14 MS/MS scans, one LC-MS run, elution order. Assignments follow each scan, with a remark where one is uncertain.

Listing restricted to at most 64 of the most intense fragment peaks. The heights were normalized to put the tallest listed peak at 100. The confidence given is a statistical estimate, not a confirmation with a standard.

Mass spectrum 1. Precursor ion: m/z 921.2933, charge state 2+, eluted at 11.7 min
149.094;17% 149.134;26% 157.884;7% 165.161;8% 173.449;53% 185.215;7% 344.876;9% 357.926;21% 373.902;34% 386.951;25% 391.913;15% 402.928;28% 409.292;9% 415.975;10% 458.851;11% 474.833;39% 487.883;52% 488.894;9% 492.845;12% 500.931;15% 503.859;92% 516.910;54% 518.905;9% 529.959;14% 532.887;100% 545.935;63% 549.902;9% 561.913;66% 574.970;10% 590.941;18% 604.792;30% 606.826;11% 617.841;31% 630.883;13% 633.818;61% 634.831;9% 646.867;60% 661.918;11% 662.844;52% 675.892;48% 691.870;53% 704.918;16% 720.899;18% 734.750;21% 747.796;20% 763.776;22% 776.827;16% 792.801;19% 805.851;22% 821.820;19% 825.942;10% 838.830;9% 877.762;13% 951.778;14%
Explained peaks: -
Shortlist: no peptide assigned

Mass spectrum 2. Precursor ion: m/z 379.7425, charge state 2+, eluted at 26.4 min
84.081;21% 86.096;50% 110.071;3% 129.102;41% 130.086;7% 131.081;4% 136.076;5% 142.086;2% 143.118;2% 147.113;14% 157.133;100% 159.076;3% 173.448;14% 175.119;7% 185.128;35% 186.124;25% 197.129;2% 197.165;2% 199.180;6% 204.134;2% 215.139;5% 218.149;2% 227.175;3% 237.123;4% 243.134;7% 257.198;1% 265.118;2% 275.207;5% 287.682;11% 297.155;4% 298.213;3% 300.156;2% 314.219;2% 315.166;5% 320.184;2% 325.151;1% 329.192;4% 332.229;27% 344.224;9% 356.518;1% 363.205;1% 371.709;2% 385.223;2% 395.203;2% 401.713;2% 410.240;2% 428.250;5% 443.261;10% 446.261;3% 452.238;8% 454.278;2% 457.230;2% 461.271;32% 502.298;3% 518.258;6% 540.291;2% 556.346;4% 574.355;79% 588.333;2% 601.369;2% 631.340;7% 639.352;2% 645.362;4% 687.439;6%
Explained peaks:
| m/z | ion |
|---|---|
| 84.081 | Imm-K-NH3 |
| 86.096 | Imm-L/I |
| 129.102 | y1-H2O |
| 130.086 | y1-NH3 |
| 147.113 | y1 |
| 157.133 | a2 |
| 185.128 | b2 |
| 186.124 | int. GK |
| 199.180 | int. LL-CO |
| 215.139 | int. LE-CO |
| 227.175 | int. LL |
| 243.134 | int. LE |
| 257.198 | y2-H2O |
| 275.207 | y2 |
| 287.682 | y5²⁺ |
| 297.155 | int. EGK-H2O |
| 298.213 | b3 |
| 300.156 | int. LEG |
| 314.219 | y3-H2O |
| 315.166 | int. EGK |
| 332.229 | y3 |
| 344.224 | y6²⁺ |
| 428.250 | int. LEGK |
| 443.261 | y4-H2O |
| 461.271 | y4 |
| 556.346 | y5-H2O |
| 574.355 | y5 |
| 687.439 | y6 |
Shortlist:
* ALLEGKK: 95%
Calculated mass: 757.4698 Da | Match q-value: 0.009 | Stretches of unproven order: none

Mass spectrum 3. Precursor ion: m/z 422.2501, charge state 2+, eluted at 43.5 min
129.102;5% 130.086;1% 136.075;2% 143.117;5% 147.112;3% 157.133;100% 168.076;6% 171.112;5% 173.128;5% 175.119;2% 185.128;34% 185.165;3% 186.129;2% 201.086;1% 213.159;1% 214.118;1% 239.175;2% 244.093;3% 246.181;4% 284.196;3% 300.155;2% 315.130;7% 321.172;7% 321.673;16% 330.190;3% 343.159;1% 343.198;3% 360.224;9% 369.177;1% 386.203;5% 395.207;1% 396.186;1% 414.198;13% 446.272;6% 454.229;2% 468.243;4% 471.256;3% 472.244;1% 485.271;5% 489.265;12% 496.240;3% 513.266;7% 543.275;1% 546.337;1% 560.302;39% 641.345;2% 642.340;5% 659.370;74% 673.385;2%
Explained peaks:
| m/z | ion |
|---|---|
| 129.102 | y1-H2O |
| 130.086 | y1-NH3 |
| 143.117 | int. VA-CO |
| 147.112 | y1 |
| 157.133 | a2 |
| 171.112 | int. VA |
| 185.128 | b2 |
| 185.165 | int. IV-CO |
| 186.129 | b2 13C |
| 201.086 | int. AE |
| 213.159 | int. IV |
| 214.118 | int. NV |
| 244.093 | int. EN |
| 246.181 | y2 |
| 284.196 | b3 |
| 300.155 | int. VAE |
| 315.130 | int. AEN |
| 321.673 | y6-NH3²⁺ |
| 330.190 | y6²⁺ |
| 343.159 | int. ENV |
| 343.198 | y3-NH3 |
| 360.224 | y3 |
| 414.198 | int. VAEN |
| 471.256 | y4-H2O |
| 489.265 | y4 |
| 543.275 | y5-NH3 |
| 560.302 | y5 |
| 642.340 | y6-NH3 |
| 659.370 | y6 |
Shortlist:
* AIVAENVK: 95%
Calculated mass: 842.4862 Da | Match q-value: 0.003 | Stretches of unproven order: A1-I2

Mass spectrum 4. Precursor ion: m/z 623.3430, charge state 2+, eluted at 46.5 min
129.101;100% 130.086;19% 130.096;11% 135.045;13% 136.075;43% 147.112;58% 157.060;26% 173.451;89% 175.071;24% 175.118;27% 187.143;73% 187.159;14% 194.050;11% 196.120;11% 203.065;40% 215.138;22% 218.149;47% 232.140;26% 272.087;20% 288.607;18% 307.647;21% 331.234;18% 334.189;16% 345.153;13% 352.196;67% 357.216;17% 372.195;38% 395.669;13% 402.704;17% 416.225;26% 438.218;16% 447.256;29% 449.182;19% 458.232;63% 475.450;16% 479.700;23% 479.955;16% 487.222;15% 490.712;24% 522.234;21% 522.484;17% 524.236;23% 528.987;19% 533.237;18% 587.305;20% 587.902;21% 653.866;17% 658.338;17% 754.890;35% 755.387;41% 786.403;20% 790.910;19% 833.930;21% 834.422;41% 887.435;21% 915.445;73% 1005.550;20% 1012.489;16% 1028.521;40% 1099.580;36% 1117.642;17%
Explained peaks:
| m/z | ion |
|---|---|
| 129.101 | y1-H2O |
| 130.086 | y1-NH3 |
| 147.112 | y1 |
| 218.149 | y2 |
| 331.234 | y3 |
| 438.218 | y8²⁺ |
| 458.232 | b8²⁺ |
| 587.305 | b5 |
| 658.338 | b6 |
| 786.403 | b7 |
| 915.445 | b8 |
| 1028.521 | b9 |
| 1099.580 | b10 |
Shortlist:
* TRLSEAQEIAK: 85%
Calculated mass: 1244.6725 Da | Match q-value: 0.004 | Stretches of unproven order: T1-L3, S4-E5

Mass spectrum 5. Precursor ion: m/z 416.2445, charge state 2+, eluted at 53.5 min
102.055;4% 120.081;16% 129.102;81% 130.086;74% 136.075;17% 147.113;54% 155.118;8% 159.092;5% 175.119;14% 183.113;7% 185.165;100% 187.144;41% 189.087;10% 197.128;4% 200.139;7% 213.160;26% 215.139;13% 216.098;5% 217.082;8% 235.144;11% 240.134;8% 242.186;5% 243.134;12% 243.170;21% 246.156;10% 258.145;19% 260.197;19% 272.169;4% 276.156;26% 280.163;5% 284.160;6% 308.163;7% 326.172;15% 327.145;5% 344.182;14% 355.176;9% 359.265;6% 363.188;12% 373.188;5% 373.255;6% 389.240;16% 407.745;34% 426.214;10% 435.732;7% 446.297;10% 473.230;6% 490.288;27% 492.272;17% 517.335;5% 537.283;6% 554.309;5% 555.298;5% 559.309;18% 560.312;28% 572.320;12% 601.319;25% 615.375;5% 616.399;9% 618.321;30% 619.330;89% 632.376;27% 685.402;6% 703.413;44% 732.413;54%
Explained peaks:
| m/z | ion |
|---|---|
| 102.055 | Imm-E |
| 129.102 | y1-H2O |
| 130.086 | y1-NH3 |
| 147.113 | y1 |
| 185.165 | a2 |
| 187.144 | int. TL-CO |
| 197.128 | int. TL-H2O |
| 213.160 | b2 |
| 215.139 | int. TL |
| 243.134 | int. LE |
| 258.145 | y2-H2O |
| 276.156 | y2 |
| 326.172 | int. LET-H2O |
| 344.182 | int. LET |
| 389.240 | y3 |
| 490.288 | y4 |
| 601.319 | y5-H2O |
| 619.330 | y5 |
| 732.413 | y6 |
Shortlist:
* VLETLEK: 95%
Calculated mass: 830.4749 Da | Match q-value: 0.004 | Stretches of unproven order: none
Probably mixed in: KAWSVLK/2 at m/z 416.26, with b2 200.139, y2 260.197, y3 359.265, y4 446.297, b5 572.320, y5 632.376, b6 685.402, y6 703.413

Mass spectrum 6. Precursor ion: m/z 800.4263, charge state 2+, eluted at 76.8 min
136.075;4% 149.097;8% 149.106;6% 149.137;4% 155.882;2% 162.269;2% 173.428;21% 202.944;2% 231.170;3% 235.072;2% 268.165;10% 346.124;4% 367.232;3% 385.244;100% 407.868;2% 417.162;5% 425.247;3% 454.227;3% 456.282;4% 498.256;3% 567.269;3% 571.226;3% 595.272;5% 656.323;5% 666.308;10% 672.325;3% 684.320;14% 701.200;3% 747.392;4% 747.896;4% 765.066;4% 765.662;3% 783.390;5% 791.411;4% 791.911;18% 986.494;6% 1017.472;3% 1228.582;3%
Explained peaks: -
Shortlist: not identified

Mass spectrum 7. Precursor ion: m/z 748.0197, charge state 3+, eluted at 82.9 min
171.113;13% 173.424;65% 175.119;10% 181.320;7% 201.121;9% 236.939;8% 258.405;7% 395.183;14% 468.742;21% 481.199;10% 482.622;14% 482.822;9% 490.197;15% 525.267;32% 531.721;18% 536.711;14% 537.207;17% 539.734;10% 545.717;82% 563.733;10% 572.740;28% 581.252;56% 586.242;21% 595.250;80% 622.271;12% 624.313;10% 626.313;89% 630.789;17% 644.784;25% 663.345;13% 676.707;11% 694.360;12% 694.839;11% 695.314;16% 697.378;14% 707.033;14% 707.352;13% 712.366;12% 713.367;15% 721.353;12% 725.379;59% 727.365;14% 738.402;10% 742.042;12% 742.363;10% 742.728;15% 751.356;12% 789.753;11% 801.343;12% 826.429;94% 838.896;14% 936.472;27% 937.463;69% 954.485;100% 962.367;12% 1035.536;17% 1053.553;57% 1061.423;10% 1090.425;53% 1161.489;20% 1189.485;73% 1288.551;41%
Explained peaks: -
Shortlist: unidentified

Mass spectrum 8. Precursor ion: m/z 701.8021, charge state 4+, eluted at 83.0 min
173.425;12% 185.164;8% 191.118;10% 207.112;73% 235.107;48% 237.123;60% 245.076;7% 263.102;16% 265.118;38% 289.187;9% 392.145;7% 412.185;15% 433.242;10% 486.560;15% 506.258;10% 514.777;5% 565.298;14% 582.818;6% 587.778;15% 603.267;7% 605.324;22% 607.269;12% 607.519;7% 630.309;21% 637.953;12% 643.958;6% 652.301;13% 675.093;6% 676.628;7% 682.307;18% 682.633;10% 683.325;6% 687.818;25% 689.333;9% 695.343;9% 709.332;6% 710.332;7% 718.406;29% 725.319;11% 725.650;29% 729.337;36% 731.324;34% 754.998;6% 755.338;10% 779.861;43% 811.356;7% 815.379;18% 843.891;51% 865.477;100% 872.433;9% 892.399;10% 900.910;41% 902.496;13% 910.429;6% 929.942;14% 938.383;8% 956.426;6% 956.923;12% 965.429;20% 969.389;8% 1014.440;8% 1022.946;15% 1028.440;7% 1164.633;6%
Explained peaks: -
Shortlist: none found

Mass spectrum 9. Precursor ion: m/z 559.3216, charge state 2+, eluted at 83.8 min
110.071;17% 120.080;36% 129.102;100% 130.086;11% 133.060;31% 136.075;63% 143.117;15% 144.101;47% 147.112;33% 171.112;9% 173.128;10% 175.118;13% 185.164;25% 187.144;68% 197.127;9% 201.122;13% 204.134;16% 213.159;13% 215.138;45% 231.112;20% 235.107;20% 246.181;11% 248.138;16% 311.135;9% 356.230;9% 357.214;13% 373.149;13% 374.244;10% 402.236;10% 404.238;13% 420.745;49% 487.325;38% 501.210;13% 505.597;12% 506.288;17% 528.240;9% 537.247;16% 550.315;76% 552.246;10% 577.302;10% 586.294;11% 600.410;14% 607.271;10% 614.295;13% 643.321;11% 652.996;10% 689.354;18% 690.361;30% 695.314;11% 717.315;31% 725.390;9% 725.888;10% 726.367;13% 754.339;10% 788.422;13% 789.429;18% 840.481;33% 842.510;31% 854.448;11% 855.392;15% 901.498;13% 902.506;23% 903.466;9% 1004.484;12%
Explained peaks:
| m/z | ion |
|---|---|
| 120.080 | Imm-F |
| 129.102 | y1-H2O |
| 130.086 | y1-NH3 |
| 147.112 | y1 |
| 246.181 | y2 |
| 248.138 | a2 |
| 356.230 | y3-H2O |
| 357.214 | y3-NH3 |
| 373.149 | b3-NH3 |
| 374.244 | y3 |
| 487.325 | y4 |
| 501.210 | b4-NH3 |
| 550.315 | p-H2O²⁺ |
| 600.410 | y5 |
| 614.295 | b5-NH3 |
| 842.510 | y7 |
| 854.448 | b7-H2O |
Shortlist:
* QFNQILQVK: 99%
Calculated mass: 1116.6291 Da | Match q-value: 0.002 | Stretches of unproven order: Q1-F2, N3-Q4

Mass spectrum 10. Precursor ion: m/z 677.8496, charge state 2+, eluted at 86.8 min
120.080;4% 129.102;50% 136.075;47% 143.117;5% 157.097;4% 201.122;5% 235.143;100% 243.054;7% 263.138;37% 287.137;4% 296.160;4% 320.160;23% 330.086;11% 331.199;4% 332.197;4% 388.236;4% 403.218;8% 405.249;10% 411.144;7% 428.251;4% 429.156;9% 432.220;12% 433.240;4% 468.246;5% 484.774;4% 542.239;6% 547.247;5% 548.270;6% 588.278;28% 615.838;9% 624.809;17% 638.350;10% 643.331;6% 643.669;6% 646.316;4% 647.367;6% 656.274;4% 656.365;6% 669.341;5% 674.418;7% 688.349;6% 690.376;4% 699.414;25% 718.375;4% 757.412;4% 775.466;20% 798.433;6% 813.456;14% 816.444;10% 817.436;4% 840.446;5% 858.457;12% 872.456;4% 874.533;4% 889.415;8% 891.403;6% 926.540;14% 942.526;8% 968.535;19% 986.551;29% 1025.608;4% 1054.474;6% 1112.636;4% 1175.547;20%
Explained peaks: -
Shortlist: not identified

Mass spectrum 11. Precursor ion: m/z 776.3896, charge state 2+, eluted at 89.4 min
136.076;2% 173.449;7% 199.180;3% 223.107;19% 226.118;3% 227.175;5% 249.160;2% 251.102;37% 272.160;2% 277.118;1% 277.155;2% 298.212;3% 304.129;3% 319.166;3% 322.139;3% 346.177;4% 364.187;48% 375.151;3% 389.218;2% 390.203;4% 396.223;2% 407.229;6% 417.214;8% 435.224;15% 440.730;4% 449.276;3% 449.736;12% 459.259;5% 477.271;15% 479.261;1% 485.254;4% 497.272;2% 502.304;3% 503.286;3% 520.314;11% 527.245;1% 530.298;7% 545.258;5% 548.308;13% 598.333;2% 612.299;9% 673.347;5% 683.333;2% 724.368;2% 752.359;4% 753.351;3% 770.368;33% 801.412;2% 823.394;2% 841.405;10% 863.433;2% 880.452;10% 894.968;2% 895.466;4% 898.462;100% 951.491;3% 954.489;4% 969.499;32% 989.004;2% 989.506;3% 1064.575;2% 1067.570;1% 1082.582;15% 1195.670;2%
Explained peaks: -
Shortlist: none found

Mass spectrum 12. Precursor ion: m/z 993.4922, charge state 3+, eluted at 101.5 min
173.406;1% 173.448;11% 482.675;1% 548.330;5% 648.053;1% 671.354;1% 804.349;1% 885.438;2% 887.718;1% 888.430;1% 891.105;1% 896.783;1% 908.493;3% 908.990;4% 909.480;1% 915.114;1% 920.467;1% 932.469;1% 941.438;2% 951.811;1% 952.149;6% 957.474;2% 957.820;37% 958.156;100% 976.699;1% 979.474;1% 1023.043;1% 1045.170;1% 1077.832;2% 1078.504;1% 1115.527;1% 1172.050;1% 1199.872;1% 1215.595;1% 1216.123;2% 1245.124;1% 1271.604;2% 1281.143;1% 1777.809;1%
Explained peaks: -
Shortlist: no confident match

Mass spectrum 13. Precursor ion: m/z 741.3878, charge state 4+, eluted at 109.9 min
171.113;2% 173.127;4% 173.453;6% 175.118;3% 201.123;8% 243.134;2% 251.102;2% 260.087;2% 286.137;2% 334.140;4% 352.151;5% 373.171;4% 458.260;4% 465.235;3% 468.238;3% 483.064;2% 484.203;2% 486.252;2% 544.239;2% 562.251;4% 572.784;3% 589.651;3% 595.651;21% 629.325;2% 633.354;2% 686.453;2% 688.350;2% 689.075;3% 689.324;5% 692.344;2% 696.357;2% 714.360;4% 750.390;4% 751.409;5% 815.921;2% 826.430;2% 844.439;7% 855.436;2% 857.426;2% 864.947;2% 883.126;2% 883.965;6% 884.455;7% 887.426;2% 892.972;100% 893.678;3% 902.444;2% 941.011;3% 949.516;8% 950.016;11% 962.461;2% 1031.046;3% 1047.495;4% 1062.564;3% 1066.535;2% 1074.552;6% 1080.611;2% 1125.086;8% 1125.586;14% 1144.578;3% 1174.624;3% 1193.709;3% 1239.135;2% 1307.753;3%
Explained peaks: -
Shortlist: none found

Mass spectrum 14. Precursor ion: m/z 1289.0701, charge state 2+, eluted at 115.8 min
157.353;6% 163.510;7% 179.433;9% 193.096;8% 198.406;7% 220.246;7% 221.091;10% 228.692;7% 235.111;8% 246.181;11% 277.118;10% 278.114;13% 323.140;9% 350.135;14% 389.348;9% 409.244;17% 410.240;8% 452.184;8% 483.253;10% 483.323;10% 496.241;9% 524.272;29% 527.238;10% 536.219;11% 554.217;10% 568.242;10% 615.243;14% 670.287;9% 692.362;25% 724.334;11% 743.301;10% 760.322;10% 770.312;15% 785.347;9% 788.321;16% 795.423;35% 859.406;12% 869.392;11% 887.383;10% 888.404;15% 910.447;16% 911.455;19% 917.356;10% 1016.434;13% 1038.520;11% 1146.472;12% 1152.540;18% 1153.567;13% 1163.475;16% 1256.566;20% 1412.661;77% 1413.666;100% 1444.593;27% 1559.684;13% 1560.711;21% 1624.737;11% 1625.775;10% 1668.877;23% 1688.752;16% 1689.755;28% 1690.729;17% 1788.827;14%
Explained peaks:
| m/z | ion |
|---|---|
| 193.096 | a2 |
| 221.091 | b2 |
| 350.135 | b3 |
| 496.241 | y4 |
| 692.362 | y6 |
| 1444.593 | y12 |
Shortlist:
* GYEVIDLGTNAPESC[+58.0055]DYPVYGEK: 60%
Probably mixed in: GYGFEYAVEM[+15.9949]PYNQDGTIDYVK/2 at m/z 1288.07, with y2 246.181, b3 278.114, y3 409.244, y4 524.272, b7 788.321, y7 795.423, y8 910.447, b9 1016.434, b10 1163.475, y14 1688.752

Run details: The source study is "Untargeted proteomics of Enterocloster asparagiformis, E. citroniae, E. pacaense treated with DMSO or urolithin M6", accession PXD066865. Conditions of this sample: material: cell lysate; treatment: vehicle (DMSO); time: 4 h. The proteins were cleaved with trypsin. Acquisition was done on Orbitrap Fusion.